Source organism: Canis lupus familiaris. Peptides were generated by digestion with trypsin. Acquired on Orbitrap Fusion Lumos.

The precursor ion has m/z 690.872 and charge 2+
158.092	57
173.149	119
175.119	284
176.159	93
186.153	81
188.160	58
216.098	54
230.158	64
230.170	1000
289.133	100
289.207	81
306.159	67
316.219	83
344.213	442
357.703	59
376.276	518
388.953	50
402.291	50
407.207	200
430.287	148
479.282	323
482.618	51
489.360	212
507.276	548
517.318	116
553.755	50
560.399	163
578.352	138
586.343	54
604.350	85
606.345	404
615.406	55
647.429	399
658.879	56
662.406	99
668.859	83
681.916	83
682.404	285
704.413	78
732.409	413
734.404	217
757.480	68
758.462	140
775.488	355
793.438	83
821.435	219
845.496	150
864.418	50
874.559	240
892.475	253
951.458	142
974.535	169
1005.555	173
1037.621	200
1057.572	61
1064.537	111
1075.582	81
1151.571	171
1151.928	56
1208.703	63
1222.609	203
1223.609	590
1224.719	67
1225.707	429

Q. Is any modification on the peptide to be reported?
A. Yes, namely a TMT 6/10/11-plex tag on the N-terminus.

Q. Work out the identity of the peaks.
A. 158.092 is y1-17, 175.119 is y1, 230.170 is intact tag, 289.133 is y2-17, 289.207 is a1, 306.159 is y2, 402.291 is a2, 407.207 is y3, 430.287 is b2, 517.318 is b3, 586.343 is b4-18, 604.350 is b4, 704.413 is a5, 732.409 is b5, 845.496 is b6, 864.418 is y7, 951.458 is y8, 974.535 is b7, 1057.572 is b8-18, 1064.537 is y9, 1075.582 is b8

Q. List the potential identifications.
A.
1. (+229.16)-SLSSQIETMR (very strong)

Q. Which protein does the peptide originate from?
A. Collagen type V alpha 2 chain (COL5A2, A0A8C0N620), residues 1274 to 1283.